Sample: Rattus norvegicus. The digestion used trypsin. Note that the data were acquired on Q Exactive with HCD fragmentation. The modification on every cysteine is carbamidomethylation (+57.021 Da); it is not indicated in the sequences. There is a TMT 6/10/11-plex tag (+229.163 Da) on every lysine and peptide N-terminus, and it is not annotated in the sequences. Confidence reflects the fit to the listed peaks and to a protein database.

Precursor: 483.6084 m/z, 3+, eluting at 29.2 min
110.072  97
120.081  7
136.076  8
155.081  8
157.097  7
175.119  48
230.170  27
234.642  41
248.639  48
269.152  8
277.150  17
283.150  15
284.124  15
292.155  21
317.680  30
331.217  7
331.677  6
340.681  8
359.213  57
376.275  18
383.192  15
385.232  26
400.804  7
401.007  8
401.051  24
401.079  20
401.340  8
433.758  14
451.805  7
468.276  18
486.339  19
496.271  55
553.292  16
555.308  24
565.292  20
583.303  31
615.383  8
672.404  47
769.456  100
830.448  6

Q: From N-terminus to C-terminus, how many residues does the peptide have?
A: The peptide is 11 residues long.

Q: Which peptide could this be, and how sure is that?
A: EHSPPGEVVLR [0.99]

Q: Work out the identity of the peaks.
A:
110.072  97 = immonium H
120.081  7 = ?
136.076  8 = ?
155.081  8 = int PG
157.097  7 = ?
175.119  48 = y1
230.170  27 = intact tag
234.642  41 = ?
248.639  48 = b2^2
269.152  8 = ?
277.150  17 = ?
283.150  15 = b3-H2O^2
284.124  15 = int PGE
292.155  21 = b3^2
317.680  30 = ?
331.217  7 = a1
331.677  6 = b4-H2O^2
340.681  8 = b4^2
359.213  57 = b1
376.275  18 = ?
383.192  15 = int PGEV
385.232  26 = y7^2
400.804  7 = ?
401.007  8 = ?
401.051  24 = ?
401.079  20 = ?
401.340  8 = ?
433.758  14 = y8^2
451.805  7 = ?
468.276  18 = a2
486.339  19 = y4
496.271  55 = b2
553.292  16 = ?
555.308  24 = a3
565.292  20 = b3-H2O
583.303  31 = b3
615.383  8 = y5
672.404  47 = y6
769.456  100 = y7
830.448  6 = ?

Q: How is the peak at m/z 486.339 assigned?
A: That peak, m/z 486.339, is y4: the last 4 residues (VVLR), charge 1+.

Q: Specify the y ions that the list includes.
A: y1, y4, y5, y6, y7 and y8.

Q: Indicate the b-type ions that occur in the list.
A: b1, b2, b3 and b4.

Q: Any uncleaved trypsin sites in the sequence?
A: Missed sites: 0.